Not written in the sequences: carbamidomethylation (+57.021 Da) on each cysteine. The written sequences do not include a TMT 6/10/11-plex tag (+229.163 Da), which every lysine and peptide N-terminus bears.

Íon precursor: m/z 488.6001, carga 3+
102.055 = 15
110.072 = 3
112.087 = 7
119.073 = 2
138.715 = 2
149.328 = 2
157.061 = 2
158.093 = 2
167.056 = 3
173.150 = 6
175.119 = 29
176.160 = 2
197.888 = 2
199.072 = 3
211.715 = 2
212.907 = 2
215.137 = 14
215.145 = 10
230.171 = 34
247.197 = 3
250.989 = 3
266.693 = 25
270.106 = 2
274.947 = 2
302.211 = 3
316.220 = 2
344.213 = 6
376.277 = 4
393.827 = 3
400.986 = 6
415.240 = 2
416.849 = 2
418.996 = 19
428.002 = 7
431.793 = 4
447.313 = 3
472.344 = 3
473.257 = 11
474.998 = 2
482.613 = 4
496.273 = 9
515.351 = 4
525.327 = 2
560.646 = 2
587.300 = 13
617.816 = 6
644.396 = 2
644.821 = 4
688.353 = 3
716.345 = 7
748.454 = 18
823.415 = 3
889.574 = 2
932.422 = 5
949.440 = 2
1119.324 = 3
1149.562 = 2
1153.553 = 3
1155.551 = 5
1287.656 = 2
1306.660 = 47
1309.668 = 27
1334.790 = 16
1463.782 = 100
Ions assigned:
175.119	y1
266.693	y2++
748.454	y4
496.273	y6++
344.213	b1
473.257	b2
587.300	b3
716.345	b4
932.422	b6
158.093	y1-NH3
515.351	y2-NH3
644.396	y3-NH3
316.220	a1
688.353	a4
1463.782	prec
102.055	immonium E
112.087	immonium R-NH3
230.171	whole tag
Sequences that fit:
  NENESEKR (firm)
Mods: only the fixed ones
Precursor error: +0.2 ppm
Intensity explained: 53%
Backbone bonds with an ion: 6 of 7
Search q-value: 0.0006
Order taken from the database: S5-E6

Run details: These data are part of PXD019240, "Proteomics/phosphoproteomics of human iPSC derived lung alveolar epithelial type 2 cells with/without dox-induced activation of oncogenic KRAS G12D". The sample is from Homo sapiens. Recorded for this sample: strain: iPSC line with NKX2-1 GFP and SFTPC tdTomato reporters; material: iPSC-derived alveolar epithelial type 2 cells; genotype: doxycycline-inducible KRAS G12D in AAVS1; extract: whole proteome; tmt mix: doxycycline vs vehicle. Enzymatic digestion was performed using trypsin. Run on Q Exactive HF-X. Fragment m/z values are singly charged equivalents where a charge could be assigned, and as recorded otherwise.